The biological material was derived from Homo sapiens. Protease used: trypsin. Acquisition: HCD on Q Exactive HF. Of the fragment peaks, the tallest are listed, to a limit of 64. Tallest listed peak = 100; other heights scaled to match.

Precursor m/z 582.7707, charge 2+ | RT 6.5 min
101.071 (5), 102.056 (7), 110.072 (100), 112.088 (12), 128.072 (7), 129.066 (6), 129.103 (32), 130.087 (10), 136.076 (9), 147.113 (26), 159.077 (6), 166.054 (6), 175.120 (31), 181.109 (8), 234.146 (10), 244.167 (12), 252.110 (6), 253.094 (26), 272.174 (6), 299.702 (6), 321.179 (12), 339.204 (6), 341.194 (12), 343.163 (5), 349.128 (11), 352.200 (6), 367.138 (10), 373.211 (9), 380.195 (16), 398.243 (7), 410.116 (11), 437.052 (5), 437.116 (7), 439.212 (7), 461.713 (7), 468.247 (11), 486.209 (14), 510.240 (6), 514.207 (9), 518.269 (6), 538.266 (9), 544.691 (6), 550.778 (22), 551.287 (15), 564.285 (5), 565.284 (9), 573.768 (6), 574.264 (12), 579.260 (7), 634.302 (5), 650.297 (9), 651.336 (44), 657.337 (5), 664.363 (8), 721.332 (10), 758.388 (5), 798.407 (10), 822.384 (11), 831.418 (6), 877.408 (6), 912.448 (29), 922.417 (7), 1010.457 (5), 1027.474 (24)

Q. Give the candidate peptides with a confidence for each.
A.
1. HDNFPHNQR - 0.99

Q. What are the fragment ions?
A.
m/z 110.072: imm. H
m/z 651.336: y(5)
m/z 175.120: y(1)
m/z 912.448: y(7)
m/z 253.094: b(2)
m/z 1027.474: y(8)
m/z 486.209: a(4)
m/z 112.088: imm. R-17
m/z 574.264: precursor-17(2+)
m/z 349.128: b(3)-18
m/z 367.138: b(3)
m/z 798.407: y(6)
m/z 514.207: b(4)
m/z 573.768: precursor-18(2+)
m/z 252.110: internal HN
m/z 101.071: imm. Q
m/z 1010.457: y(8)-17

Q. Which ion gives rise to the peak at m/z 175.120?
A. The ion y(1) accounts for m/z 175.120: the last residue (R), charge 1+.

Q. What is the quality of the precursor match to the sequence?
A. Calculated m/z: 582.7683; error: +4.1 ppm.

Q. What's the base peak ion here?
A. Ion imm. H is the peak at m/z 110.072: the immonium ion of histidine.

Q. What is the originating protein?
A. Translin-associated protein X (TSNAX, Q99598), residues 15 to 23.